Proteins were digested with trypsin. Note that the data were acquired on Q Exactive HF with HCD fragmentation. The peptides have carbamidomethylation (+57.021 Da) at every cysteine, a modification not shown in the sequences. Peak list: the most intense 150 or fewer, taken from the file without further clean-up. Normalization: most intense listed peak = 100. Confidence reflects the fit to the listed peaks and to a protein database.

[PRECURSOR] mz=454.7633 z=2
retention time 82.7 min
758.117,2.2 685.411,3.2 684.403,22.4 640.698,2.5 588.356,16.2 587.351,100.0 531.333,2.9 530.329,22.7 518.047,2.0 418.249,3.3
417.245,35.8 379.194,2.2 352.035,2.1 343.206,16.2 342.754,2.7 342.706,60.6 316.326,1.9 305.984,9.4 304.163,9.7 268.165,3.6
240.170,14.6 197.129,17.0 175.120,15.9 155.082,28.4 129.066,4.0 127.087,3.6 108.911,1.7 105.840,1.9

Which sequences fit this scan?
[-17.0265]-QIPGILER (confidence 99%)

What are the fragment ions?
127.087 = int PG-CO; 155.082 = int PG; 175.120 = y1; 197.129 = a2; 268.165 = int IPG; 304.163 = y2; 342.706 = y6++; 343.206 = y6++ M+1; 379.194 = b4; 417.245 = y3; 418.249 = y3 M+1; 530.329 = y4; 531.333 = y4 M+1; 587.351 = y5; 588.356 = y5 M+1; 684.403 = y6; 685.411 = y6 M+1

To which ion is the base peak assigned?
m/z 587.351, ion y5, the last 5 residues (GILER), charge 1+.